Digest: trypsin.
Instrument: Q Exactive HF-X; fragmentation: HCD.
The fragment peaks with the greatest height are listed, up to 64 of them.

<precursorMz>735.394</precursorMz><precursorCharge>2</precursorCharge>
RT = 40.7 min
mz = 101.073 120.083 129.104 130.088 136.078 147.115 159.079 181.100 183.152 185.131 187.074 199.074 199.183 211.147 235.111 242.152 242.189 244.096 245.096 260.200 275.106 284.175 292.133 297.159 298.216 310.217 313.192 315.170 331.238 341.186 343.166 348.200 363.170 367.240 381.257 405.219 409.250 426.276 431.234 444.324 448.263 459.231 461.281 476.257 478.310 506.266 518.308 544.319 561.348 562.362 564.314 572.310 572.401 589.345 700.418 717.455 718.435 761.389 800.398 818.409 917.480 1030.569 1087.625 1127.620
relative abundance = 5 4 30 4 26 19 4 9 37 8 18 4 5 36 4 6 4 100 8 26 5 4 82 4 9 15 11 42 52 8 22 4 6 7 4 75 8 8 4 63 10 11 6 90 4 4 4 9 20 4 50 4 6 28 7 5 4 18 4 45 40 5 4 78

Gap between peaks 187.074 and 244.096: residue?
It works out to 57.022, which fits glycine (G) (residue mass 57.021).

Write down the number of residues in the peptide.
A total of 16 residues.

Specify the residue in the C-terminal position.
K, that is, lysine.

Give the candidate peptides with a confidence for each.
DAGVPIVGPSANTSGK (99%)

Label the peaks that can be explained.
y1-H2O+ (129.104); y1-NH3+ (130.088); y1+ (147.115); a2+ (159.079); b2+ (187.074); b3+ (244.096); internal VPI (310.217); a4+ (315.170); internal VGPS (341.186); b4+ (343.166); internal GVPI (367.240); y5+ (506.266); y12++ (564.314); y8+ (761.389); y9-H2O+ (800.398); y9+ (818.409); y10+ (917.480); y11+ (1030.569); y12+ (1127.620)

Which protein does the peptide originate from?
Threonylcarbamoyl-AMP synthase (KII88_08925, A0AB35G1F5, Leuconostoc gelidum), residues 129 to 144 (other genes whose proteins hold it: 2).

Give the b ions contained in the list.
b2, b3 and b4.

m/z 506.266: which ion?
m/z 506.266 is due to y5+, that is, the last 5 residues (NTSGK), charge 1+.